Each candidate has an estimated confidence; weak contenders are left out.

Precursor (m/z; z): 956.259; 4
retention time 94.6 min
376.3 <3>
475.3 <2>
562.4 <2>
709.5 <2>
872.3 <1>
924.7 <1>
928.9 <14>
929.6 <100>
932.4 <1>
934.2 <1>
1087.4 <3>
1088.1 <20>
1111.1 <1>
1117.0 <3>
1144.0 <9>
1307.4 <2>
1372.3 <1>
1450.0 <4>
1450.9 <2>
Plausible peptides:
- [+229.1629]-VIDIFDTDGNGEVDFK[+229.1629]EFIEGVSQFSVK[+229.1629], fairly confident
Mods: a TMT 6/10/11-plex tag on the N-terminus, a TMT 6/10/11-plex tag on K16 and a TMT 6/10/11-plex tag on K28; Chemical formula: C166[13C]12H272N35[15N]3O54; Calculated monoisotopic mass: 3821.0020 Da; Protein match: Calcineurin subunit B type 1 (Ppp3r1, Q63810); Protein's organism: Mus musculus; Observed mass: 3821.007 Da
Annotated peaks:
376.3,y1
475.3,y2
562.4,y3
709.5,y4
1450.0,b22^2

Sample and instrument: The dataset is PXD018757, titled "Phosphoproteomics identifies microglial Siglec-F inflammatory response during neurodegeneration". Origin (species): Mus musculus. Sample conditions: method: TMT labelled, phosphopeptide enrichment, LC-MS/MS. Digestion was done with trypsin. How were the ions fragmented? By CID. Fragment m/z values are accurate only to about 0.5.